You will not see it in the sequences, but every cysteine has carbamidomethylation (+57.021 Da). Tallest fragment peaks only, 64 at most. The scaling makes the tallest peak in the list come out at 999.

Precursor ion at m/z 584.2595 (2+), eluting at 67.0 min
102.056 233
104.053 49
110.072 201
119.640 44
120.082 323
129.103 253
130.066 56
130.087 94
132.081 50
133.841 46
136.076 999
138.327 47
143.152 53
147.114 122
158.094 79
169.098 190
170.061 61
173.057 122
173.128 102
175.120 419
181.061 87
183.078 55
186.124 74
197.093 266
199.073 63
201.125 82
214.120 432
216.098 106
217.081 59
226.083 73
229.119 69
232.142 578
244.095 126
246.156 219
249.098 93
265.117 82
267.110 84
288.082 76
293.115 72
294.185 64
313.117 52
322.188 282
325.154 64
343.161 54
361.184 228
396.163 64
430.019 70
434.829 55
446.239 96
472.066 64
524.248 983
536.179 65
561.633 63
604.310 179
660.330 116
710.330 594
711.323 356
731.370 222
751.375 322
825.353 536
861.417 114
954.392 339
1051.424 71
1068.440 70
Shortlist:
#1 VNEN(deam)WYEGR, 99%
Mods: deamidation on N4 | Formula: C51H70N14O18 | Precursor error: +4.4 ppm | Cleavages seen: 8 of 8 | From protein: Vinexin (SORBS3, O60504) | Taxon: Homo sapiens | Observed mass: 1166.504 Da | Order taken from the database: none
Annotated peaks:
y1	175.120
y2	232.142
y3	361.184
y4	524.248
y5	710.330
y6	825.353
y7	954.392
y8	1068.440
b2	214.120
b3	343.161
y1-NH3	158.094
y8-NH3	1051.424
b2-NH3	197.093
b3-H2O	325.154
a2	186.124
int(NE-CO)	216.098
int(NE-H2O)	226.083
int(NE)	244.095
int(YE-CO)	265.117
int(YE)	293.115
imm E	102.056
imm Y	136.076

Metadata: The sample material stems from Homo sapiens. Sample conditions: method: Q Exactive, LC-MS/MS. Proteolysis: trypsin. Fragmentation mode: HCD.